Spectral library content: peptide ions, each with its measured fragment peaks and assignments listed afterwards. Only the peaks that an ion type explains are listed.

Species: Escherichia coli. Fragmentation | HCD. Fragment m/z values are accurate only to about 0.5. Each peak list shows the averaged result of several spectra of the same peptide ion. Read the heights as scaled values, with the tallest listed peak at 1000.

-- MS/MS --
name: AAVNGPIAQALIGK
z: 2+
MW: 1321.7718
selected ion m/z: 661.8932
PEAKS
700.5 = 1000 (y7)
910.6 = 862 (y9)
967.6 = 763 (y10)
1081.7 = 586 (y11)
204.2 = 568 (y2)
455.9 = 521 (y9++)
317.2 = 453 (y3)
242.2 = 321 (b3)
629.5 = 308 (y6)
968.5 = 274 (y10 13C)
1064.6 = 269 (y11-NH3)
911.6 = 267 (y9 13C)
501.4 = 265 (y5)
214.1 = 223 (a3)
484.4 = 212 (y5-NH3 or y10++)
813.5 = 191 (y8)
430.4 = 173 (y4)
701.4 = 173 (y7 13C)
413.2 = 171 (b5)
1065.6 = 164 (y11-NH3 13C)
612.5 = 157 (y6-NH3)
356.3 = 149 (b4)
676.4 = 124 (b8-H2O)
1180.7 = 116 (y12)
224.2 = 113 (b3-H2O)
611.4 = 113 (y6-H2O)
396.3 = 108 (b5-NH3)
Chance of being right: 0.99